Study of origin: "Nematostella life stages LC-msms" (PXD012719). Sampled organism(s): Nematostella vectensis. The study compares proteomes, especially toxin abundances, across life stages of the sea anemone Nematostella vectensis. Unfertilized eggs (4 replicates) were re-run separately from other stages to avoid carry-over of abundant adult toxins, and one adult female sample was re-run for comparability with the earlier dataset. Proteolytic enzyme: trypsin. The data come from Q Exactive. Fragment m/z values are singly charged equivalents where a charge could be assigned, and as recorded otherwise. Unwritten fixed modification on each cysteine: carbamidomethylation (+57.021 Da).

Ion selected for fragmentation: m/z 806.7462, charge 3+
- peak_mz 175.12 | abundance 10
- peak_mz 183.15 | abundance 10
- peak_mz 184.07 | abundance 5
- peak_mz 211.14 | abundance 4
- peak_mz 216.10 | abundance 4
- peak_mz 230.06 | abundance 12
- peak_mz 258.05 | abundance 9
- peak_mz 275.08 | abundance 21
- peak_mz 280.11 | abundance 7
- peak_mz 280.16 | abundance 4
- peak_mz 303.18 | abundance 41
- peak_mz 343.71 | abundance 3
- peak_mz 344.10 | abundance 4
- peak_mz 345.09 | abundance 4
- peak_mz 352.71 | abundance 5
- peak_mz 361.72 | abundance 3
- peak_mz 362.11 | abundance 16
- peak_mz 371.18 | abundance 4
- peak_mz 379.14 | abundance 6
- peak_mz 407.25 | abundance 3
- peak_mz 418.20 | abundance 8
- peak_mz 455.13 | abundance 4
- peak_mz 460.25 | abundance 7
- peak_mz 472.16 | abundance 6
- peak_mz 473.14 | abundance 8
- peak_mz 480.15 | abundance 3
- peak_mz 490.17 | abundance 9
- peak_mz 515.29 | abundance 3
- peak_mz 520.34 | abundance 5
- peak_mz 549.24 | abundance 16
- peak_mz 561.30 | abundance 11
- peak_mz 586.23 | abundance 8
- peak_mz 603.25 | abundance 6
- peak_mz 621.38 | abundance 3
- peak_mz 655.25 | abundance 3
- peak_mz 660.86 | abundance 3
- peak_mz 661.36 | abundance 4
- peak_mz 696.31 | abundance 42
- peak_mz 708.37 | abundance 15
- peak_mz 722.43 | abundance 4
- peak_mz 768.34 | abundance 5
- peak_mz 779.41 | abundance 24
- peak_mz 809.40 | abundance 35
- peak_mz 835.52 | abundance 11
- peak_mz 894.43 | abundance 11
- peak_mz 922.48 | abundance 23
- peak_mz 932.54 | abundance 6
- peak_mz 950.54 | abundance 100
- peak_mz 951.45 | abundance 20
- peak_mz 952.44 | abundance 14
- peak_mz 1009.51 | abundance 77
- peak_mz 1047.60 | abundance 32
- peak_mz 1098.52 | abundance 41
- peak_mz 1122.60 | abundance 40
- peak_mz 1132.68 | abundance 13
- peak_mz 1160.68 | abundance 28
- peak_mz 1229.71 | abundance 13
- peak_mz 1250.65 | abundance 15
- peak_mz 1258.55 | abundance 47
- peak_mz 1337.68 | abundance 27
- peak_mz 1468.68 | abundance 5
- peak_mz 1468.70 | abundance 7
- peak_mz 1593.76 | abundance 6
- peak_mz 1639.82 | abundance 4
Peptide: RLHLTTIDPICFGDAFTGVER (0.99)
Elemental formula: C107H168N30O32S | Theoretical neutral mass: 2417.2162 Da | Share of listed intensity explained: 46% | Cleavages seen: 16 of 20 | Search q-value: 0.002 | Protein: Vitellogenin (NEMVEDRAFT_v1g205229, A7S177) | Protein's organism: Nematostella vectensis | Termini: one end was not made by the enzyme
Assigned peaks: 175.12 y1; 183.15 internal PI-28; 211.14 internal PI; 352.71 b6-18^2; 361.72 b6^2; 371.18 internal PIC; 407.25 b3; 460.25 y4; 480.15 internal CFGD; 515.29 b9-18^2; 520.34 b4; 561.30 y5; 621.38 b5; 660.86 b11^2; 708.37 y6; 722.43 b6; 779.41 y7; 835.52 b7; 894.43 y8; 932.54 b8-18; 950.54 b8; 951.45 y9; 1047.60 b9; 1098.52 y10; 1132.68 a10; 1160.68 b10; 1258.55 y11; 1468.68 y13; 1639.82 b14